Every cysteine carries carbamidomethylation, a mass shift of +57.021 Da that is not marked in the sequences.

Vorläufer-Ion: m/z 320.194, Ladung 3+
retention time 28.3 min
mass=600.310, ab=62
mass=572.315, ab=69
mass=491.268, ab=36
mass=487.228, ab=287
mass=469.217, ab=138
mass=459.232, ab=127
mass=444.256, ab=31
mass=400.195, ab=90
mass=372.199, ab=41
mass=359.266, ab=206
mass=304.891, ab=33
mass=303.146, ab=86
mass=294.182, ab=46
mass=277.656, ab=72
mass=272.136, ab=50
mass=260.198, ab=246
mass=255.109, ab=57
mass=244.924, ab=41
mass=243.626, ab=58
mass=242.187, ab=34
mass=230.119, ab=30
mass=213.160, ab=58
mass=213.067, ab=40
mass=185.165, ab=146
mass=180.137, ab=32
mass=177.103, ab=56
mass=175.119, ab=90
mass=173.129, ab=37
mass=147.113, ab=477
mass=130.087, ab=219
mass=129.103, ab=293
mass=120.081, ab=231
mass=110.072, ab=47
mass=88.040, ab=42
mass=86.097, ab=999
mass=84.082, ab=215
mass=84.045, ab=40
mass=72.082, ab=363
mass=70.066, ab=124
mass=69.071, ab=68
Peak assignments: 147.113: y1 +K, 260.198: y2 +L, 359.266: y3 +V, 180.137: y3²⁺, 272.136: b2 +DR, 400.195: b4 +AG, 487.228: b5 +S, 600.310: b6 +I, 129.103: y1-H2O, 130.087: y1-NH3, 242.187: y2-H2O, 255.109: b2-NH3, 469.217: b5-H2O, 88.040: a1, 372.199: a4, 459.232: a5, 572.315: a6, 185.165: IV-CO internal, 213.160: IV internal, 72.082: immonium V, 84.082: immonium K-NH3, 86.097: immonium L/I
First choice: DRAGSIVLK (firm)
PTMs: none
Formula: C41H75N13O13
Intensity explained: 78%
Cleavages seen: 6 of 8
Species: Homo sapiens
Order taken from the database: D1-R2, A3-G4

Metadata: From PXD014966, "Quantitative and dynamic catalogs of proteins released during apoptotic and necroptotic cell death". Taxonomy: Homo sapiens. Sample details: time: 1 h; method: label-free. The protease used was trypsin. Fragmentation: HCD.